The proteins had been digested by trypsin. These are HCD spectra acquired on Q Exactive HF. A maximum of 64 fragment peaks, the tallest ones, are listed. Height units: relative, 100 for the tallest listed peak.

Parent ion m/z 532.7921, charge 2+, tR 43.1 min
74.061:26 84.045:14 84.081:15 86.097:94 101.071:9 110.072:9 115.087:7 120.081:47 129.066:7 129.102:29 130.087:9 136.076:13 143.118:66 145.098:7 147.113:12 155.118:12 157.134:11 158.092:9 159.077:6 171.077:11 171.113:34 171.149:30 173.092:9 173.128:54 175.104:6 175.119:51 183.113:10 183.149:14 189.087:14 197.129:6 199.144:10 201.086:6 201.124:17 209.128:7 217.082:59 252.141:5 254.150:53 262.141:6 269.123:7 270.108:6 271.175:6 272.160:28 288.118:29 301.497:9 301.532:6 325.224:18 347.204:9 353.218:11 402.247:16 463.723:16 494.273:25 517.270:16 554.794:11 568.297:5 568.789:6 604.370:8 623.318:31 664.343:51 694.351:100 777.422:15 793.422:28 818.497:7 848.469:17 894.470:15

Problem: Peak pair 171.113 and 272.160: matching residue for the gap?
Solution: The spacing of 101.047 matches threonine (T), whose residue mass is 101.048.

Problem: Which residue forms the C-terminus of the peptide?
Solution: R, arginine.

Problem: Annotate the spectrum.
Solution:
175.12	y1
347.20	y3
494.27	y4
623.32	y5
694.35	y6
793.42	y7
894.47	y8
171.11	b2
272.16	b3
158.09	y1-NH3
254.15	b3-H2O
353.22	b4-H2O
143.12	a2
145.10	internal TA-CO
173.09	internal TA
173.13	internal TV-CO
183.11	internal TV-H2O
201.09	internal AE
201.12	internal TV
74.06	imm(T)
84.05	imm(E-H2O)
86.10	imm(L/I)
120.08	imm(F)

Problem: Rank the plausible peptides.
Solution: GLTVAEFTAR - 99%

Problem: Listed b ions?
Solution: b2 and b3.

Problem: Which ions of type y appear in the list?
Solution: y1, y3, y4, y5, y6, y7 and y8.

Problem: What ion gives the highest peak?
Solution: Identity of m/z 694.351: y6 - the last 6 residues (AEFTAR), charge 1+.

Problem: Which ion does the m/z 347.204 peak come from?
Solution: What appears at m/z 347.204 is y3, namely the last 3 residues (TAR), charge 1+.